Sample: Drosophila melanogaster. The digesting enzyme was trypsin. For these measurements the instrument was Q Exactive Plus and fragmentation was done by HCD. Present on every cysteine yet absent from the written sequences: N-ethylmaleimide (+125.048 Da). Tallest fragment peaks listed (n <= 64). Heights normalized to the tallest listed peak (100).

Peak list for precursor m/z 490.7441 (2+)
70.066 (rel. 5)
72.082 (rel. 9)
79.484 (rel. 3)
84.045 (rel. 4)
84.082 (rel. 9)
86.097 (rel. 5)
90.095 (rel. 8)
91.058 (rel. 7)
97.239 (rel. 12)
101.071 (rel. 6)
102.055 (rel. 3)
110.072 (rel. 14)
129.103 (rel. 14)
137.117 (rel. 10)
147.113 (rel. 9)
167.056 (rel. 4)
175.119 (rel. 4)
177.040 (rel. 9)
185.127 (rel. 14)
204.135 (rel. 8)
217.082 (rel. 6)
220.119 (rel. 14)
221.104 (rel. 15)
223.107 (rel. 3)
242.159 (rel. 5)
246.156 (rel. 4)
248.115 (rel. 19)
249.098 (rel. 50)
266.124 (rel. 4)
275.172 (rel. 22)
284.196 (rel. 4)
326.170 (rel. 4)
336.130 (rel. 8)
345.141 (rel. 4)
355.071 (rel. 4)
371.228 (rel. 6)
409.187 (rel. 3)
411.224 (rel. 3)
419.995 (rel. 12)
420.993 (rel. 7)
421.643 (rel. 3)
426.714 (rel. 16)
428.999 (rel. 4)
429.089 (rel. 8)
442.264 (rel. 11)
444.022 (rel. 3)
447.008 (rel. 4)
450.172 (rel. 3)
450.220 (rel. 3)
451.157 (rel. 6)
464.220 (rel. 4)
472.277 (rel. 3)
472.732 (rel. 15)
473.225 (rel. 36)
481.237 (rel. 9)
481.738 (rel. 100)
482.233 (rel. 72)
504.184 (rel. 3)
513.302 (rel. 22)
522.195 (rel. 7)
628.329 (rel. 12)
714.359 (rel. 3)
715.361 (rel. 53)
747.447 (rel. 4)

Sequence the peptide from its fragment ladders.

The precursor's neutral mass is 979.474 Da, given m/z 490.7441 and charge 2+.

y ions in order from the C-terminus, measured from water plus a proton (19.018):
y1 185.127: +166.109 = R(+10.01)
y2 284.196: +99.069 = V
y3 371.228: +87.032 = S
y4 442.264: +71.036 = A
y5 513.302: +71.038 = A
y6 628.329: +115.027 = D
y7 715.361: +87.032 = S
Difference between MH+ and the last y ion: 265.12 = a gap that could be H + Q

Putting the steps together: [265.12]SDAASVR(+10). This is not a full sequence.

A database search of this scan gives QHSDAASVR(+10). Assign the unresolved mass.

QH weighs 265.117, for the gap of 265.12.
Total: 979.471 Da calculated, 979.474 Da from the precursor.

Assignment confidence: 0.99
Fragment ions: 481.74 precursor-H2O^2, 482.23 precursor-NH3^2, 715.36 y7, 249.10 b2-NH3, 513.30 y5, 248.12 b2-H2O, 426.71 y8^2, 110.07 immonium H, 185.13 y1, 628.33 y6, 442.26 y4, 72.08 immonium V, 336.13 b3-NH3, 522.20 b5-NH3, 371.23 y3, 101.07 a1, 451.16 b4-NH3, 84.05 immonium Q-NH3, 266.12 b2, 284.20 y2, 345.14 internal-SDAA, 450.17 b4-H2O